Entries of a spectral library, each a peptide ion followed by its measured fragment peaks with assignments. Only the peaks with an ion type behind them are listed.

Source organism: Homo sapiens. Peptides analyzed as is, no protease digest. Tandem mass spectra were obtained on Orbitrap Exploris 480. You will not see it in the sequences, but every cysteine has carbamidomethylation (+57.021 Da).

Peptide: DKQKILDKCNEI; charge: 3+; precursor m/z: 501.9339
102.06[57] (imm. E)
132.10[100] (y1)
133.04[26] (imm. C(cam))
226.12[36] (b2-H2O)
243.13[25] (y2-H2O)
244.13[29] (b2)
307.19[25] (b5(2+))
372.19[19] (b3)
463.59[23] (y11(3+))
495.93[31] (prec-H2O(3+))
496.26[56] (prec-NH3(3+))
500.28[26] (b4)
565.31[28] (b9(2+))
613.82[25] (b10-NH3(2+))
621.83[24] (y10-H2O(2+))
622.33[56] (b10(2+))
630.84[27] (y10(2+))
663.32[15] (y5)
678.34[33] (b11-NH3(2+))
686.85[75] (b11(2+))
687.35[80] (b11(2+) iso1)
760.33[21] (y6-H2O)
778.34[34] (y6)
841.48[15] (b7)
874.41[15] (y7-NH3)
891.43[36] (y7)
Posterior probability: 99%

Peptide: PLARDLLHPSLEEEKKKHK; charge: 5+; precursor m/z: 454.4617
102.06[19] (imm. E)
110.07[98] (imm. H)
129.10[46] (y1-H2O)
130.09[9] (y1-NH3)
147.11[13] (y1)
183.15[8] (a2)
284.17[13] (y2)
334.73[7] (y5(2+))
390.25[8] (b7(2+))
399.26[7] (y6(2+))
450.86[73] (prec-H2O(5+))
451.06[100] (prec-NH3(5+))
451.26[72] (prec-NH3(5+) iso1)
451.46[33] (prec-NH3(5+) iso2)
451.59[67] (y11(3+))
451.66[9] (prec-NH3(5+) iso3)
458.77[31] (b8(2+))
534.27[7] (b14(3+))
584.84[11] (y9(2+))
619.35[11] (y10-H2O(2+))
628.36[17] (y10(2+))
666.39[6] (b6)
667.87[8] (y11-H2O(2+))
668.37[8] (y11-NH3(2+))
671.88[10] (b12(2+))
676.88[16] (y11(2+))
736.40[7] (b13(2+))
751.49[6] (a7)
779.48[50] (b7)
Posterior probability: 99%

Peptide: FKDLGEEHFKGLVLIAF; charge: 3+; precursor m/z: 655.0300
102.05[4] (imm. E)
110.07[4] (imm. H)
120.08[56] (imm. F)
157.13[5] (int. IA-CO)
166.09[100] (y1)
185.13[10] (int. IA)
185.16[7] (int. LV-CO)
199.18[9] (int. LI-CO)
213.16[5] (int. LV)
227.18[5] (int. LI)
237.12[76] (y2)
270.18[5] (int. GLV)
276.17[13] (b2)
391.20[11] (b3)
504.28[6] (b4)
701.36[16] (b12(2+))
750.90[39] (b13(2+))
807.44[97] (b14(2+))
863.98[47] (b15(2+))
899.50[21] (b16(2+))
956.45[6] (b8)
1103.52[5] (b9)
Posterior probability: 99%